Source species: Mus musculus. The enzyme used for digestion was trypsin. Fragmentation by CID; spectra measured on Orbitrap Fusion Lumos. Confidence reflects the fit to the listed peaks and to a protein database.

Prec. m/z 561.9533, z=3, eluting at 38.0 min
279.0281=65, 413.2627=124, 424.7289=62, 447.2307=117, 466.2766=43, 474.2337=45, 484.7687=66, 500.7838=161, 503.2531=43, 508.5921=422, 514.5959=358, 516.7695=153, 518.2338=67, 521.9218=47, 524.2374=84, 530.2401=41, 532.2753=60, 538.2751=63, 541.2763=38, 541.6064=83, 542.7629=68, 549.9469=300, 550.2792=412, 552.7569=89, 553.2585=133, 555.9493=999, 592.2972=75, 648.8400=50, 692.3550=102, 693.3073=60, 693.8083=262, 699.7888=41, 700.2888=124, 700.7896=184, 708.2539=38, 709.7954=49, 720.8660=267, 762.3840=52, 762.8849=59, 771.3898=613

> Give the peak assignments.
474.2337 y9++; 542.7629 y10++ +H; 592.2972 y11++ +V; 648.8400 y12++ +L; 692.3550 y13++ +S; 720.8660 y14++ +G; 771.3898 y15++ +T; 514.5959 y15+++; 538.2751 y16+++ +A; 503.2531 b10++; 762.3840 y15-H2O++; 555.9493 precursor-H2O+++; 762.8849 y15-H2O++ iso1

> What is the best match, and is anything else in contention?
{"AATGSLVHHMTGLSSSK": "firm"}